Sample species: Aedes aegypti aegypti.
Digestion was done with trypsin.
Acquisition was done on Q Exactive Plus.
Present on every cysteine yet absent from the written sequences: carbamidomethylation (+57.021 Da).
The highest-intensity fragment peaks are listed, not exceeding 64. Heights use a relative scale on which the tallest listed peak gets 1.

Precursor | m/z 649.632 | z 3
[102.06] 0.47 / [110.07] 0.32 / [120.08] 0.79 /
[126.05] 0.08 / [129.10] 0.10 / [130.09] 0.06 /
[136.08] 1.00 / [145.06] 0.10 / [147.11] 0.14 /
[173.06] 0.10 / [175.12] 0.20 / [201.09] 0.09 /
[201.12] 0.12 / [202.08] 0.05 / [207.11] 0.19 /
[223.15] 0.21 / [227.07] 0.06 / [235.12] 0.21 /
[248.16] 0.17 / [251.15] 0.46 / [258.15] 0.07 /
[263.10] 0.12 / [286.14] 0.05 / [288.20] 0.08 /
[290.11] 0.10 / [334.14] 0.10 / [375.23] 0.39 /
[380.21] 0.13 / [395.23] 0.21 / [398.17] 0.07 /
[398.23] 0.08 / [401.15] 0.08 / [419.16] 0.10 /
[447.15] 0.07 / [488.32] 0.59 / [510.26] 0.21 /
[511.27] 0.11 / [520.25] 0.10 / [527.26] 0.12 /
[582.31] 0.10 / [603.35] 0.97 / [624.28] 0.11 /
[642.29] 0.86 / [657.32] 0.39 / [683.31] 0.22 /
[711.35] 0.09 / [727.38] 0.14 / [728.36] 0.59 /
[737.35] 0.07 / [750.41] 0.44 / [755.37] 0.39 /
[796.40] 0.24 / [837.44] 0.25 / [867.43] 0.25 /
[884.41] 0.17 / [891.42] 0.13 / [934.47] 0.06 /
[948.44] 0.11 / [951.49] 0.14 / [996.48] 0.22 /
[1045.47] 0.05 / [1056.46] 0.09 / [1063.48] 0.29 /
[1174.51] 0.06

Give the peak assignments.
147.11: y1 +K
248.16: y2 +T
395.23: y3 +F
510.26: y4 +D
657.32: y5 +F
728.36: y6 +A
891.42: y7 +Y
948.44: y8 +G
1063.48: y9 +D
251.15: b2 +HL
527.26: b4 +FE
642.29: b5 +D
755.37: b6 +L
884.41: b7 +E
1056.46: b9 +DG
129.10: y1-H2O
130.09: y1-NH3
1045.47: y9-H2O
1174.51: y10-H2O
380.21: b3-H2O
624.28: b5-H2O
223.15: a2
727.38: a6
145.06: internal-DG-CO
173.06: internal-DG
263.10: internal-FD
334.14: internal-AFD
102.06: E immonium
110.07: H immonium
120.08: F immonium
136.08: Y immonium

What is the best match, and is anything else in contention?
HLFEDLEDGYAFDFTK
Confidence: 0.99